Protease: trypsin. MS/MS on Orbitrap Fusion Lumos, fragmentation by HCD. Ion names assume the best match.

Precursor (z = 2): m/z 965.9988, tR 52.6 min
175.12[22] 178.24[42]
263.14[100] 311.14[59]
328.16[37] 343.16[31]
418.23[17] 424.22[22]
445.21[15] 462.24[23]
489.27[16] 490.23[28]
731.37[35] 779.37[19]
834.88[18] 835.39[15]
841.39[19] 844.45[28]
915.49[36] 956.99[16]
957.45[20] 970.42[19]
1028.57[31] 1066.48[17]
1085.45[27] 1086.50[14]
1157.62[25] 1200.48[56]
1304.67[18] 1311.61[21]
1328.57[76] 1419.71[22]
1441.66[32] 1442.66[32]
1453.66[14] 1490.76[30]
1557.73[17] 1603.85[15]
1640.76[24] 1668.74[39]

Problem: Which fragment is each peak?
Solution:
mz,ion
418.23,y(4)
489.27,y(5)
731.37,y(7)
844.45,y(8)
915.49,y(9)
1028.57,y(10)
1157.62,y(11)
1304.67,y(12)
1419.71,y(13)
1490.76,y(14)
1603.85,y(15)
328.16,b(3)
311.14,b(3)-NH3
424.22,b(4)-NH3
956.99,prec-H2O^2
343.16,internal-AAEA

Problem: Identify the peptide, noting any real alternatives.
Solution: QAQLADFELAINQAAEAK [confident]

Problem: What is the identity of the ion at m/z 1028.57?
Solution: The ion at m/z 1028.57 is y(10), corresponding to the last 10 residues (LAINQAAEAK), charge 1+.

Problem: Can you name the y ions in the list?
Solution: y4, y5, y7, y8, y9, y10, y11, y12, y13, y14 and y15.

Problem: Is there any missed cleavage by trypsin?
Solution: The peptide contains none.